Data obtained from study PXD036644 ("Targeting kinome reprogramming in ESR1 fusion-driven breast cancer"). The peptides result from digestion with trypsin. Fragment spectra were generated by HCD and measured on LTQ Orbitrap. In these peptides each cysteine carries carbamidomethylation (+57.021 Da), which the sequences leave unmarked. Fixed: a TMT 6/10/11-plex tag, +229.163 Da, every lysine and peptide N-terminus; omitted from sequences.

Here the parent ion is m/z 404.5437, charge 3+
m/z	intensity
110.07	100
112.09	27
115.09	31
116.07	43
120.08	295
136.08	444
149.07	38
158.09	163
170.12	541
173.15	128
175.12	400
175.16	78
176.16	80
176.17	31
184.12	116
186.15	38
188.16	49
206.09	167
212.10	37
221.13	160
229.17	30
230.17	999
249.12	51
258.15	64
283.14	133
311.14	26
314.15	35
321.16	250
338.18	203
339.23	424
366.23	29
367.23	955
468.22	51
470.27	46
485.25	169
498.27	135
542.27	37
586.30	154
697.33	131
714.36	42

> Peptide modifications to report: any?
None to report.

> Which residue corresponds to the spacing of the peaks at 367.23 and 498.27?
They sit 131.04 apart, and that matches methionine (M) (residue mass 131.04).

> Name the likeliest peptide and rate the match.
HMQTFYR
How sure: very high, 99%

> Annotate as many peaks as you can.
y1 at 175.12 | y2 at 338.18 | y3 at 485.25 | y4 at 586.30 | y5 at 714.36 | b1 at 367.23 | b1²⁺ at 184.12 | b2 at 498.27 | y1-NH3 at 158.09 | y2-NH3 at 321.16 | y3-NH3 at 468.22 | y5-NH3 at 697.33 | a1 at 339.23 | a2 at 470.27 | int. TF-CO at 221.13 | int. TF at 249.12 | int. FY-CO at 283.14 | int. FY at 311.14 | H immonium at 110.07 | R-NH3 immonium at 112.09 | F immonium at 120.08 | Y immonium at 136.08 | intact tag at 230.17

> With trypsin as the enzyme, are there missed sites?
No site was missed.

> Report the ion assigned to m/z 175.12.
m/z 175.12 corresponds to y1, i.e. the last residue (R), charge 1+.

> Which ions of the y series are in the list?
y1, y2, y3, y4 and y5.

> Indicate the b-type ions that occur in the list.
b1 and b2.